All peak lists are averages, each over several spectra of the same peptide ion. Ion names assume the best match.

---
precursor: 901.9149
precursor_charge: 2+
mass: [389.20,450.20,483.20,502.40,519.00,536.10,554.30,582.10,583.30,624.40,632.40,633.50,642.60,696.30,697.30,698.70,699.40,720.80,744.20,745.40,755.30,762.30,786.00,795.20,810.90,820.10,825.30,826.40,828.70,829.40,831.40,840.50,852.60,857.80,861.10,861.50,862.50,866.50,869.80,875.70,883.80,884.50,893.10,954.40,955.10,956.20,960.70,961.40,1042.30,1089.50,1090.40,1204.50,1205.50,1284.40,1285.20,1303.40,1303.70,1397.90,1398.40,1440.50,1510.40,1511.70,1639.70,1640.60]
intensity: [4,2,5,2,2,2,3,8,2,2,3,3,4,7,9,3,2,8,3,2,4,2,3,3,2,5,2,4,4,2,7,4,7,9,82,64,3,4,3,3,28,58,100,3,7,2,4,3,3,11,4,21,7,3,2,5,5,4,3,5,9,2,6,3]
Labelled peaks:
389.20 y(3)
483.20 b(4)-NH3
502.40 y(4)
582.10 b(5)-NH3
696.30 b(6)-H2O
697.30 b(6)-NH3
720.80 y(12)++
744.20 y(6)
825.30 b(7)-H2O
826.40 b(7)-NH3
831.40 y(7)
893.10 parent-H2O++
954.40 b(8)-H2O
1042.30 b(9)-NH3
1089.50 y(9)
1090.40 y(9) iso1
1204.50 y(10)
1205.50 y(10) iso1
1284.40 b(11)-NH3
1303.70 y(11)
1440.50 y(12)
1510.40 b(13)-NH3
1639.70 b(14)-NH3
1640.60 b(14)-NH3 iso1
Proposed peptides:
* QSM(ox)HVDEESNQILEK, probability 99%
PTMs: oxidation on M3; Explained intensity: 41%; Organism: Schizosaccharomyces pombe

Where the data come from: The biological material was derived from Schizosaccharomyces pombe. Peptides were fragmented with CID. Expect fragment mass errors of up to 0.5 m/z.